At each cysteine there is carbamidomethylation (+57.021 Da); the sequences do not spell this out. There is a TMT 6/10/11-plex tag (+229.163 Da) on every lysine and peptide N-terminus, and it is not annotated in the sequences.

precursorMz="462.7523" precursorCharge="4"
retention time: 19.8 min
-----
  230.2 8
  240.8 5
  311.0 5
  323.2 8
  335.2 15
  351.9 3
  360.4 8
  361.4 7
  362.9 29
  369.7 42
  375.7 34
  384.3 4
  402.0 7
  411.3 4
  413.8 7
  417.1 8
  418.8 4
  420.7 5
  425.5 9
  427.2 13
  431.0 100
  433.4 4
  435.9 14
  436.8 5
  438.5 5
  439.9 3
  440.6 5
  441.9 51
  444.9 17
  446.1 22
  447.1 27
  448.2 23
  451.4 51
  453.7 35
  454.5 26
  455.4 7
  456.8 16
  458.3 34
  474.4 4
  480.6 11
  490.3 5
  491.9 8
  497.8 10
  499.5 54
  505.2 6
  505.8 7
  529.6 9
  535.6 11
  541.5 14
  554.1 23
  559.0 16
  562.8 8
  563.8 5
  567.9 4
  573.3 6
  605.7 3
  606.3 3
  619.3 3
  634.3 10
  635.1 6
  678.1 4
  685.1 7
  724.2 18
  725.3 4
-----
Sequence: IHTGEKPYECR - 0.45 / LHTGEKPYECR - 0.45
The I/L forms fit the peaks equally well.
Observed mass: 1846.980 Da
Peak labels (first sequence): 335.2 = y2; 362.9 = y5++; 375.7 = b6+++ or b5-H2O++; 446.1 = y3-H2O; 447.1 = y3-NH3; 458.3 = precursor-H2O++++; 541.5 = y6++; 554.1 = b6-H2O++; 559.0 = b10+++; 562.8 = b6++; 634.3 = y8++; 724.2 = y5; 725.3 = y5 iso1

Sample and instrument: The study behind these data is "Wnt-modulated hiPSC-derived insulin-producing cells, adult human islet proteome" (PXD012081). The sample material stems from Homo sapiens. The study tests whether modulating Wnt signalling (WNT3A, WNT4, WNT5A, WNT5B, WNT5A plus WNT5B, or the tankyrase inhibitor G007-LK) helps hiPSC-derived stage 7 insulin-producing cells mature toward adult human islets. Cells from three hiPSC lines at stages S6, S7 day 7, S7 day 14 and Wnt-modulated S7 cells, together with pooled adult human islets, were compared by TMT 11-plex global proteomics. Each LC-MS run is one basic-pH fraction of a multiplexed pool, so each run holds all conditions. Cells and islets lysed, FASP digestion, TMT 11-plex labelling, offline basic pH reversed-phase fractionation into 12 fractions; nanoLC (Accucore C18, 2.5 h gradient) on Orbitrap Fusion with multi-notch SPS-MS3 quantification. Sample conditions: run type: fraction series; material: hiPSC-derived pancreatic endocrine cells and adult pancreatic islets (mixed in TMT pool); extract: basic pH reversed-phase peptide fraction. Digestion was done with trypsin. Fragmentation by CID; spectra measured on Orbitrap Fusion. Fragment masses are of low resolution, good to about 0.5 m/z.